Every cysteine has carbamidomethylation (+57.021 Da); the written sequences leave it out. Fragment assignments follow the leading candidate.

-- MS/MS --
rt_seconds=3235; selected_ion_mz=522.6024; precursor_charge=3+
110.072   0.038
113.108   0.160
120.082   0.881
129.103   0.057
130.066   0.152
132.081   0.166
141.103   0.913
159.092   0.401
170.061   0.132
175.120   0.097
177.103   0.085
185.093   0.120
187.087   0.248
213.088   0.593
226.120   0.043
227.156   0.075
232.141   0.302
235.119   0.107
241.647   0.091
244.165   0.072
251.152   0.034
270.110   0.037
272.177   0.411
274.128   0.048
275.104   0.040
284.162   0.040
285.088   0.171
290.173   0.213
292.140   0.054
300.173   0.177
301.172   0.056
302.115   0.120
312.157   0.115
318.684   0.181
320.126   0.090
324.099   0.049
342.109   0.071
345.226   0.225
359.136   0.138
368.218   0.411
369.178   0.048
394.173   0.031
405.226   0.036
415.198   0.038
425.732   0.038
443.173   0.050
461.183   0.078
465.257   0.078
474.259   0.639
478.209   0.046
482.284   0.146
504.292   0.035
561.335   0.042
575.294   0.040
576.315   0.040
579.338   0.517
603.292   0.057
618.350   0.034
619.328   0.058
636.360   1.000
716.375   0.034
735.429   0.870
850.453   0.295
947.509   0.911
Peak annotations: 175.120 (y1 +R) | 232.141 (y2 +G) | 345.226 (y3 +I) | 482.284 (y4 +H) | 241.647 (y4++) | 579.338 (y5 +P) | 290.173 (y5++) | 636.360 (y6 +G) | 318.684 (y6++) | 735.429 (y7 +V) | 368.218 (y7++) | 850.453 (y8 +D) | 425.732 (y8++) | 947.509 (y9 +P) | 474.259 (y9++) | 300.173 (b2 +IW) | 415.198 (b3 +D) | 465.257 (y4-NH3) | 619.328 (y6-NH3) | 272.177 (a2) | 185.093 (PD-CO internal) | 213.088 (PD internal) | 235.119 (PH internal) | 251.152 (HI internal) | 292.140 (GPH internal) | 302.115 (WD internal) | 312.157 (PDV internal) | 320.126 (DGF internal) | 359.136 (WDG internal) | 369.178 (PDVG internal) | 405.226 (GPHI internal) | 603.292 (PDVGPH internal) | 110.072 (immonium H) | 120.082 (immonium F) | 159.092 (immonium W)
Proposed sequence: IWDGFPDVGPHIGR (98%)
Calculated monoisotopic mass: 1564.7787 Da; Error: +4.3 ppm; Explained intensity: 76%; Neutral mass: 1564.785 Da; Residues the ladder does not order: I1-W2, G4-F5

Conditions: The sample analysed here came from Homo sapiens. Precursors were fragmented using HCD.